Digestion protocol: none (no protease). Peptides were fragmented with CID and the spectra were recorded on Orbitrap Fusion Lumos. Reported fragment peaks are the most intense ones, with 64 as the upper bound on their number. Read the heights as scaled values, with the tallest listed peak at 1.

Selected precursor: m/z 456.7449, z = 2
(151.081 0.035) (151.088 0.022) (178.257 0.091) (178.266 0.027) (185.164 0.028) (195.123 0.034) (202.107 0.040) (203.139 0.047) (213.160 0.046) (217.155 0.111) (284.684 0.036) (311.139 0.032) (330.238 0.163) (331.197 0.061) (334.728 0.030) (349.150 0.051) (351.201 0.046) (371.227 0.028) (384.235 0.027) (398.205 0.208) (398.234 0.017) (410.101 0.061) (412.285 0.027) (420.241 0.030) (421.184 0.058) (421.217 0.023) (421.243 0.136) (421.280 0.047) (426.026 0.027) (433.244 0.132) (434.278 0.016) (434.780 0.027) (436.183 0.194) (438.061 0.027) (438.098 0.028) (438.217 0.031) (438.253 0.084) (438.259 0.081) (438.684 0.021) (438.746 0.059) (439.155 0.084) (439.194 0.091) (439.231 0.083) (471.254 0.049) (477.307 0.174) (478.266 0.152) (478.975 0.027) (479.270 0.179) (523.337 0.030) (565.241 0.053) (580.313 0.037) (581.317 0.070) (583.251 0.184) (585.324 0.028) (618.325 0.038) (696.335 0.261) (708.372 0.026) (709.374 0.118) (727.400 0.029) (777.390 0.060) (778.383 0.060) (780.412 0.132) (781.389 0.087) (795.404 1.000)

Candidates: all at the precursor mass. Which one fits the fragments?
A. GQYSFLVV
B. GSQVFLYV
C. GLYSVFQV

Which one? A, GQYSFLVV.

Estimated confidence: secure, 99%
Assignments: 795.404 -> b7 | 696.335 -> b6 | 436.183 -> b4 | 583.251 -> b5 | 477.307 -> y4 | 330.238 -> y3 | 217.155 -> y2 | 778.383 -> b7-NH3 | 777.390 -> b7-H2O | 565.241 -> b5-H2O | 349.150 -> b3 | 213.160 -> internal LV | 727.400 -> y6 | 185.164 -> internal LV-CO